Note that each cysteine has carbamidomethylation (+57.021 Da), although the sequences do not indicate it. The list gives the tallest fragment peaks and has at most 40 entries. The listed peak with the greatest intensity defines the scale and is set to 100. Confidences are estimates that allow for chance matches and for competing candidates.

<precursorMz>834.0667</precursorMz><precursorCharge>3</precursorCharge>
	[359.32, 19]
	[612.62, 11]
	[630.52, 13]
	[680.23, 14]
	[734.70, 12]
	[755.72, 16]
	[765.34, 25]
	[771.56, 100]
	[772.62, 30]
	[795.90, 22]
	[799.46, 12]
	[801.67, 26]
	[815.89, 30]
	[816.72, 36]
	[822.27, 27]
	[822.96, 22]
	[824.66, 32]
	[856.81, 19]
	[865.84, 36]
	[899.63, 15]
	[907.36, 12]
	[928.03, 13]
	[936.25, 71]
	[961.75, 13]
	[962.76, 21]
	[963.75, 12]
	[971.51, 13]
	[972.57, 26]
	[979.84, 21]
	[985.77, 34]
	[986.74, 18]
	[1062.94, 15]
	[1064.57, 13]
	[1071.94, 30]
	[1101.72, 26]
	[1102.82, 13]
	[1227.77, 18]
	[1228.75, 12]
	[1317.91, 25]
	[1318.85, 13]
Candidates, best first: {"EKGEVSPPSPDYLESNPDTVSPR": "90%"}
Mods: none; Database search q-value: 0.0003; Measured neutral mass: 2499.178 Da; Order taken from the database: E1-V5, S9-L13, S15-N16, P17-D18, T19-V20, S21-R23
Marked peaks: y3 +SPR 359.32, y7 771.56, y9 +SN 972.57, y10 +E 1101.72, y17^2 936.25, y18^2 +S 979.84, b6 630.52, b8 +PP 824.66, b14^2 765.34, b16^2 +SN 865.84, b18^2 +PD 971.51, b20^2 +TV 1071.94, b15-H2O^2 799.46, b18-H2O^2 962.76, y7+i 772.62, y10+i 1102.82

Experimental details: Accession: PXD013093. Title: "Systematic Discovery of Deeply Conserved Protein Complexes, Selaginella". Organism: Selaginella moellendorffii. Conditions of this sample: run type: fraction series; material: green tissue; extract: native protein extract, size exclusion chromatography; fraction: SEC fraction 30. Digestion was done with trypsin. Measurements were performed with Orbitrap Fusion Lumos as the instrument. MS2 resolution: low (0.5 m/z tolerance).